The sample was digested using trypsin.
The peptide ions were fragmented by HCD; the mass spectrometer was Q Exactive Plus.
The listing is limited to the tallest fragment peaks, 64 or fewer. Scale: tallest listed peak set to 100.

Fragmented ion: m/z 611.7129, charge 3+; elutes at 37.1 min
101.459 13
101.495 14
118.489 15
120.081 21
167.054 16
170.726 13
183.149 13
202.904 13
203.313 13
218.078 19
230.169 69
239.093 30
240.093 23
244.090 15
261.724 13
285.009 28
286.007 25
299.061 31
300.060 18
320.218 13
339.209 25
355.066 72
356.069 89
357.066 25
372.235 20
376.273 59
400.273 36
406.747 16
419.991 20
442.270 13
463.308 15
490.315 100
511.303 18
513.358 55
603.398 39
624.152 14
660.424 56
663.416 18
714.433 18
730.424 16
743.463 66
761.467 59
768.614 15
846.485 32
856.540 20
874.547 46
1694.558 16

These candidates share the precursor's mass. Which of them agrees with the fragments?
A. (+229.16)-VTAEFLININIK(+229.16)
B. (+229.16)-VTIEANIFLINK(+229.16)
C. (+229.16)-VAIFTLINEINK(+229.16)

C, peptide (+229.16)-VAIFTLINEINK(+229.16).

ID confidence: 0.99
Peak identities: [(120.08, "immonium F"), (230.17, "whole tag"), (244.09, "NE internal"), (376.27, "y1"), (400.27, "b2"), (490.32, "y2"), (513.36, "b3"), (603.40, "y3"), (660.42, "b4"), (714.43, "y4-H2O"), (743.46, "b5-H2O"), (761.47, "b5"), (846.49, "y5"), (856.54, "b6-H2O"), (874.55, "b6")]